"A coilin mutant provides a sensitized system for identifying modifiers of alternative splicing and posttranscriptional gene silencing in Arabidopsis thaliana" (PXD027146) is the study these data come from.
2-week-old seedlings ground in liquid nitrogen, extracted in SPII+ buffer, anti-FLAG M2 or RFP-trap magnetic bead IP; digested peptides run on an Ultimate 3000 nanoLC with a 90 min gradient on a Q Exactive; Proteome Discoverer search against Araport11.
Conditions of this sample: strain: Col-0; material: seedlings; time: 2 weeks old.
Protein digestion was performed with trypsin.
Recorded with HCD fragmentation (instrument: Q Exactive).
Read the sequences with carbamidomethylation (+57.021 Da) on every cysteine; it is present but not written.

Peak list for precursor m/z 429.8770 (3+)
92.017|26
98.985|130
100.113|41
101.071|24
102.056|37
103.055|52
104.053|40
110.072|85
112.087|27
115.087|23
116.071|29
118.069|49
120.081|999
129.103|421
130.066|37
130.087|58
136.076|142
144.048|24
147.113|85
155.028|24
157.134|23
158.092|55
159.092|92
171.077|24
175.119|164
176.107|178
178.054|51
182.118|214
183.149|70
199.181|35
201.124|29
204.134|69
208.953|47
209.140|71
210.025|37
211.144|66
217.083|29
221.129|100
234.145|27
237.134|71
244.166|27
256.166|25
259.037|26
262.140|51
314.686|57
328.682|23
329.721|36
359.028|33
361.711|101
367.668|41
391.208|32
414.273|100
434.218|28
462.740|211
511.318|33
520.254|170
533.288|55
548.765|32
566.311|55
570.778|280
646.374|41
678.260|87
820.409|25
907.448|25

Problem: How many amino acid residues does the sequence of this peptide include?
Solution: Residue count: 10.

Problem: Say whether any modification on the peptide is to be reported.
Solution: Modifications to report: none.

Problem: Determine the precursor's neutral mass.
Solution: In daltons, 1286.609, from (m/z − 1.00728) × 3.

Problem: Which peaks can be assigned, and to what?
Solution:
175.12 y1
566.31 y4
361.71 y5^2
462.74 y7^2
520.25 y8^2
570.78 y9^2
158.09 y1-NH3
820.41 y6-NH3
907.45 y7-NH3
221.13 a2
217.08 internal-TD
104.05 imm M
112.09 imm R-NH3
120.08 imm F

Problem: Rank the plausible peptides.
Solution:
1. FTDSDRFIMR, firm

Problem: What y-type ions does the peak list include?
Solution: y1, y4, y5, y7, y8 and y9.

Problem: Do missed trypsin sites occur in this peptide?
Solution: The enzyme failed to cut after R6, giving a count of 1.